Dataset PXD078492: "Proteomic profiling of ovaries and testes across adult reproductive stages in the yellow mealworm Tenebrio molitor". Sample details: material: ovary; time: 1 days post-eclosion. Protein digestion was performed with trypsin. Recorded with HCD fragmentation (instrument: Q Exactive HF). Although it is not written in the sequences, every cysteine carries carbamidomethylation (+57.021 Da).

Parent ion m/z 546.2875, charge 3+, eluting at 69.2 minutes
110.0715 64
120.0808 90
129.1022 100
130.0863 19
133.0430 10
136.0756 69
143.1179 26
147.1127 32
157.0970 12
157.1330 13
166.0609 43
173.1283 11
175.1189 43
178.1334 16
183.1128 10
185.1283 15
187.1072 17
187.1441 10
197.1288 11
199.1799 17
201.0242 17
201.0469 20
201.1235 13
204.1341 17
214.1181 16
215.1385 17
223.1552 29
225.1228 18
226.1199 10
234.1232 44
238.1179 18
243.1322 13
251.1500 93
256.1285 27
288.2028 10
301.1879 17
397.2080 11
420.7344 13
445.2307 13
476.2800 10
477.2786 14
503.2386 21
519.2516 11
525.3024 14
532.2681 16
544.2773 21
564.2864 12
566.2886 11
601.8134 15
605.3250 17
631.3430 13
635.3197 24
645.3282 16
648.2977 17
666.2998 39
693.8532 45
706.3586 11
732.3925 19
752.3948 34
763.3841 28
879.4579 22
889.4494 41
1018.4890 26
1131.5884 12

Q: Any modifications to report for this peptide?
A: No, there is none to report.

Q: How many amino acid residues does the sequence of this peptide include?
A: Length: 14 residues.

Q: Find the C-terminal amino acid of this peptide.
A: R = arginine.

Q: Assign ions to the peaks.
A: y1 +R at 175.1189 | y2 +L at 288.2028 | y4 +TS at 476.2800 | y5 +E at 605.3250 | y6 +F at 752.3948 | y7 +H at 889.4494 | y7²⁺ at 445.2307 | y8 +E at 1018.4890 | y9 +L at 1131.5884 | y9²⁺ at 566.2886 | y10²⁺ +A at 601.8134 | y11²⁺ +S at 645.3282 | y12²⁺ +P at 693.8532 | b2 +LH at 251.1500 | a2 at 223.1552 | internal-PSA-H2O at 238.1179 | internal-PSA at 256.1285 | imm. H at 110.0715 | imm. F at 120.0808

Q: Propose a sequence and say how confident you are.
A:
* LHPSALEHFETSLR (0.99)

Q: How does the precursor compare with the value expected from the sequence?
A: The m/z should be 546.2862 in theory, so the error is +2.3 ppm.

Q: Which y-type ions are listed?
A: y1, y2, y4, y5, y6, y7, y8, y9, y10, y11 and y12.

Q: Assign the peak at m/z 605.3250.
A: It is y5 at m/z 605.3250: the last 5 residues (ETSLR), charge 1+.

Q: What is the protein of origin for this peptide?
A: Hexamerin 2 (Q95PI7), residues 402 to 415 (not unique: other genes encoding it, 2).